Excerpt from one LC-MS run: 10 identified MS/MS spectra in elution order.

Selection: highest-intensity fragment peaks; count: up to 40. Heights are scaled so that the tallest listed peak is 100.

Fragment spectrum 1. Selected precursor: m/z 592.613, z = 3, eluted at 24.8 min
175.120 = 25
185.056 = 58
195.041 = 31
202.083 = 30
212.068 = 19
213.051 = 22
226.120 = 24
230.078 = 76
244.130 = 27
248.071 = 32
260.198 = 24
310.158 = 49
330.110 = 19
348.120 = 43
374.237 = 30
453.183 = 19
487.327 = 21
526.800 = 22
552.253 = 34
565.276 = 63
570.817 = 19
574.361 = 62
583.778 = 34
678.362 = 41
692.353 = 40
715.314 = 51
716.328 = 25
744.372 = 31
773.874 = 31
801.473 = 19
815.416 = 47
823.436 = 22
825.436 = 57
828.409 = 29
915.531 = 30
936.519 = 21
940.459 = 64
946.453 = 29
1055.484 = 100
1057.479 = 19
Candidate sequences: {"DNYDESHNNISLNLK": "high, 99%"}
Share of listed intensity explained: 30%; Neutral mass: 1774.817 Da; Stretches of unproven order: D1-N2, D4-S6, N9-I10, L14-K15
Ions assigned: 260.198 is y2, 374.237 is y3, 487.327 is y4, 574.361 is y5, 801.473 is y7, 915.531 is y8, 526.800 is y9 2+, 692.353 is y12 2+, 773.874 is y13 2+, 230.078 is b2, 212.068 is b2-H2O, 213.051 is b2-NH3, 202.083 is a2

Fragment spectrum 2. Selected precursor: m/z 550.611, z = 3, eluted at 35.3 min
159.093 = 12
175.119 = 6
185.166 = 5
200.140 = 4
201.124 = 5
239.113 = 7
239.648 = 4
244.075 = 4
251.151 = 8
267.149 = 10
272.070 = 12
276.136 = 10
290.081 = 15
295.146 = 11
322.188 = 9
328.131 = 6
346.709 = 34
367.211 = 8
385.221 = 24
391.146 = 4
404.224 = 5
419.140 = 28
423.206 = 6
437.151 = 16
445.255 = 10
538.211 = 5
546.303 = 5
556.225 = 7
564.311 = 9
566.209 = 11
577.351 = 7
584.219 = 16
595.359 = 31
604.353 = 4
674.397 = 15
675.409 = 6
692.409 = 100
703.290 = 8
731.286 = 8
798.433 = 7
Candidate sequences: {"EC[Carbamidomethyl]FFFQVPPIHTK": "high, 99%"}
Share of listed intensity explained: 81%; Neutral mass: 1648.811 Da; Stretches of unproven order: E1-C2, Q6-V7, P9-I10, H11-K13
Ions assigned: 385.221 is y3, 595.359 is y5, 692.409 is y6, 346.709 is y6 2+, 290.081 is b2, 437.151 is b3, 584.219 is b4, 731.286 is b5, 367.211 is y3-H2O, 577.351 is y5-H2O, 674.397 is y6-H2O, 272.070 is b2-H2O, 419.140 is b3-H2O, 566.209 is b4-H2O, 556.225 is a4, 703.290 is a5, 239.113 is int(HT), 251.151 is int(IH), 267.149 is int(FF-CO), 276.136 is int(FQ), 295.146 is int(FF), 423.206 is int(FFQ), 445.255 is int(PPIH), 546.303 is int(PPIHT)

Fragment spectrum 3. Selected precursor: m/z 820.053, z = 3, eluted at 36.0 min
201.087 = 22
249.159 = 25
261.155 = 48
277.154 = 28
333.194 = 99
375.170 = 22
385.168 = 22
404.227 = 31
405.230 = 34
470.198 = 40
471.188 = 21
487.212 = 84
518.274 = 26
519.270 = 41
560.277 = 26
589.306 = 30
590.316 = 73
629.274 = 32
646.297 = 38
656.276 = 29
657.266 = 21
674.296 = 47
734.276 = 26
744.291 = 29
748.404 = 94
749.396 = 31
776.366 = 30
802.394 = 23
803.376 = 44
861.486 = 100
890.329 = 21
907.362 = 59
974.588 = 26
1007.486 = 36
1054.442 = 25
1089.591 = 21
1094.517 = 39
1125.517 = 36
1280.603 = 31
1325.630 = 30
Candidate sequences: {"QEHYGEYFSNNDIITC[Carbamidomethyl]LINK": "fairly high, 90%"}
Share of listed intensity explained: 31%; Neutral mass: 2457.137 Da; Stretches of unproven order: Q1-E6, S9-N11, T15-I18, N19-K20
Ions assigned: 261.155 is y2, 748.404 is y6, 861.486 is y7, 974.588 is y8, 1089.591 is y9, 744.291 is b6, 907.362 is b7, 1054.442 is b8, 890.329 is b7-NH3, 734.276 is b12-NH3 2+, 375.170 is int(ITC[Carbamidomethyl])

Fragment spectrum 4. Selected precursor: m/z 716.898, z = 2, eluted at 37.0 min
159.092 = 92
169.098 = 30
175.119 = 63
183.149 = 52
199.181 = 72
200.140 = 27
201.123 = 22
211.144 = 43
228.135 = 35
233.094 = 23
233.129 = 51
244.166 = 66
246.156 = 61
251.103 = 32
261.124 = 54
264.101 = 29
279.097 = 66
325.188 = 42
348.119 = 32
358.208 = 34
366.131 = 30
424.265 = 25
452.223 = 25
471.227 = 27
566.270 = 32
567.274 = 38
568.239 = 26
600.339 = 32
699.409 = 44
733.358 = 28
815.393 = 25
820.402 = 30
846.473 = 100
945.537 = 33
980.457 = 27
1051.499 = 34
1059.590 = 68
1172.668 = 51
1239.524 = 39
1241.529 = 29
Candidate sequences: {"YPLNVFVLENPK": "high, 99%"}
Share of listed intensity explained: 36%; Neutral mass: 1431.781 Da; Stretches of unproven order: Y1-P2, L8-E9, P11-K12
Ions assigned: 244.166 is y2, 358.208 is y3, 600.339 is y5, 699.409 is y6, 846.473 is y7, 945.537 is y8, 1059.590 is y9, 1172.668 is y10, 261.124 is b2, 471.227 is b4-NH3, 233.129 is a2, 325.188 is int(PLN)

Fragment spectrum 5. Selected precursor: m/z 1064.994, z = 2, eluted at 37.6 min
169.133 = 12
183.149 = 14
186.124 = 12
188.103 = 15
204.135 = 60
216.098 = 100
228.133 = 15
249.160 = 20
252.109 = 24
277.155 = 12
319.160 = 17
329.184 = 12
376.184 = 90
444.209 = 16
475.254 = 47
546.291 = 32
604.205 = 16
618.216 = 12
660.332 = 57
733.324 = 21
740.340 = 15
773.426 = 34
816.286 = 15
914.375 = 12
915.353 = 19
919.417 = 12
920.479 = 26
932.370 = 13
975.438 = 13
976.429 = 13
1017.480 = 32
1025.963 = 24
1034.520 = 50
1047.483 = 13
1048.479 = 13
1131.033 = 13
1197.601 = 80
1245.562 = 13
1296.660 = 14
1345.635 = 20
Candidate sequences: {"TNLDC[Carbamidomethyl]DNVYNFLNAVGDGK": "fairly high, 90%"}
Share of listed intensity explained: 73%; Neutral mass: 2127.973 Da; Stretches of unproven order: T1-N2, C5-N7, G18-K19
Ions assigned: 204.135 is y2, 319.160 is y3, 376.184 is y4, 475.254 is y5, 546.291 is y6, 660.332 is y7, 773.426 is y8, 920.479 is y9, 1034.520 is y10, 1197.601 is y11, 1296.660 is y12, 216.098 is b2, 329.184 is b3, 444.209 is b4, 932.370 is b8, 186.124 is y2-H2O, 1017.480 is y10-NH3, 816.286 is b7-NH3, 914.375 is b8-H2O, 915.353 is b8-NH3, 188.103 is a2, 228.133 is int(NL)

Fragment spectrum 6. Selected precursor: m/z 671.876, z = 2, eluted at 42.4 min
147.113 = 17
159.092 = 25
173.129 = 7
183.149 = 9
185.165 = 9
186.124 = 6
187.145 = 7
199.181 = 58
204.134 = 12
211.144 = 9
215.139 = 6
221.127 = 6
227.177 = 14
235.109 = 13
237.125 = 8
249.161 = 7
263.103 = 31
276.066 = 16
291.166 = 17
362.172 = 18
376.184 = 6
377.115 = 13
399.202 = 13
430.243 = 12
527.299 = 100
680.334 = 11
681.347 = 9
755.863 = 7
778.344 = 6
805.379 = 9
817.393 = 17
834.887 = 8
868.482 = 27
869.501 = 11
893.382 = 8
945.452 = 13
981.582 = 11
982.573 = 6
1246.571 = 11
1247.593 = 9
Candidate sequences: {"FDVILIDPPWK": "high, 99%"}
Share of listed intensity explained: 38%; Neutral mass: 1341.737 Da; Stretches of unproven order: F1-D2, I4-D7, P9-W10
Ions assigned: 147.113 is y1, 430.243 is y3, 527.299 is y4, 981.582 is y8, 263.103 is b2, 362.172 is b3, 235.109 is a2, 159.092 is imm. W
Further peaks fit a co-eluting peptide: IIC[Carbamidomethyl]DTYGGWGAHGGGAFSGK (3+), giving 204.134 is y2, 227.177 is b2, 291.166 is y3, 680.334 is y8, 817.393 is y9, 945.452 is y11

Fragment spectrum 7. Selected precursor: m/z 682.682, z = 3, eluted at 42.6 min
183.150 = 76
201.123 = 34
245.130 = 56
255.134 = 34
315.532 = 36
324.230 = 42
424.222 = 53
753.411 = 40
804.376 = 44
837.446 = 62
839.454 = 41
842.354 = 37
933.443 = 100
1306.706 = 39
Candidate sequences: {"REEEIFEYISNLVYNK": "fairly high, 90%"}
Share of listed intensity explained: 37%; Neutral mass: 2045.024 Da; Stretches of unproven order: R1-F6, Y8-I9, S10-V13, Y14-K16
Ions assigned: 424.222 is y3, 837.446 is y7, 804.376 is b6, 933.443 is b7

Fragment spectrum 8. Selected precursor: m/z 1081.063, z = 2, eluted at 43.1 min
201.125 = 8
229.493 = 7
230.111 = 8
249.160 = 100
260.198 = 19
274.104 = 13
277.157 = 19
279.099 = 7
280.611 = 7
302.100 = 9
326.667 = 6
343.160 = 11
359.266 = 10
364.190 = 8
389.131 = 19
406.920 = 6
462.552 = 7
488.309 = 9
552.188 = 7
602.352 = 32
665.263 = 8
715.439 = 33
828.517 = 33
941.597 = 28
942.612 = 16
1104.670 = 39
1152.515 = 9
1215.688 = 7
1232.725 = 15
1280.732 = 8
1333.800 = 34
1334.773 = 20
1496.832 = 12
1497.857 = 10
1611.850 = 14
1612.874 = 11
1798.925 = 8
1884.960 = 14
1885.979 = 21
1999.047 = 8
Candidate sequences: {"YISGEDYTQYLLLNEVLK": "high, 99%"}
Share of listed intensity explained: 73%; Neutral mass: 2160.111 Da; Stretches of unproven order: Y1-I2, G4-E5, Y7-T8, L17-K18
Ions assigned: 260.198 is y2, 359.266 is y3, 488.309 is y4, 602.352 is y5, 715.439 is y6, 828.517 is y7, 941.597 is y8, 1104.670 is y9, 1232.725 is y10, 1496.832 is y12, 1611.850 is y13, 1884.960 is y16, 277.157 is b2, 364.190 is b3, 1215.688 is y10-NH3, 249.160 is a2, 201.125 is int(IS), 274.104 is int(SGE), 279.099 is int(DY), 302.100 is int(GED), 343.160 is int(NEV), 389.131 is int(SGED), 1885.979 is y16 isotope

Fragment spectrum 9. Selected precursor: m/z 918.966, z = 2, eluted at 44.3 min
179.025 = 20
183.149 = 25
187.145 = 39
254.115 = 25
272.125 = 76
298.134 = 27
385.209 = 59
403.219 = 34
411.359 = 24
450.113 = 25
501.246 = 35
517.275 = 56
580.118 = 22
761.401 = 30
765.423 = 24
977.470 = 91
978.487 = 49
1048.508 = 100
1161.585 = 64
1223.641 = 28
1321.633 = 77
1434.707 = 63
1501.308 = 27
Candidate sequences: {"TTSILC[Carbamidomethyl]LASEMLGNQAK": "fairly high, 90%"}
Share of listed intensity explained: 64%; Neutral mass: 1835.917 Da; Stretches of unproven order: T1-I4, S9-E10, M11-L12, G13-K17
Ions assigned: 517.275 is y5, 761.401 is y7, 977.470 is y9, 1048.508 is y10, 1161.585 is y11, 1321.633 is y12, 1434.707 is y13, 403.219 is b4, 272.125 is b3-H2O, 385.209 is b4-H2O

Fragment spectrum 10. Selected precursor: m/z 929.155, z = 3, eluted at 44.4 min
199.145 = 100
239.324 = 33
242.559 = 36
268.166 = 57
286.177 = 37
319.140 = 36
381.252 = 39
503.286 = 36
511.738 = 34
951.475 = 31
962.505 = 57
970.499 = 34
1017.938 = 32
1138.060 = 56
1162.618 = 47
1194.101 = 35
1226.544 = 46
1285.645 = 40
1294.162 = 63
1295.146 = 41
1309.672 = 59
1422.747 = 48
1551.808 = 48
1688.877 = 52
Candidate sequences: {"VVSLLNEENVHEIFSIC[Carbamidomethyl]SLVQIDK": "fairly high, 90%"}
Share of listed intensity explained: 65%; Neutral mass: 2784.443 Da; Stretches of unproven order: L5-V10, S15-I16, C17-V20, Q21-K24
Ions assigned: 503.286 is y4, 962.505 is y8, 1162.618 is y10, 1309.672 is y11, 1422.747 is y12, 1551.808 is y13, 1688.877 is y14, 1194.101 is y20 2+, 1294.162 is y22 2+, 199.145 is b2, 286.177 is b3, 1285.645 is y22-NH3 2+, 268.166 is b3-H2O, 381.252 is b4-H2O

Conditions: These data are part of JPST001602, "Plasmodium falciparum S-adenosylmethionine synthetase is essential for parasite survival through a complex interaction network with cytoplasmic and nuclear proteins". Experimental condition: organism: Plasmodium falciparum; strain: NF54; extract: streptavidin pull-down of biotinylated proteins; method: nanoLC-MS/MS Orbitrap Exploris 480 DDA positive mode. Digestion: trypsin. Dissociation method: HCD.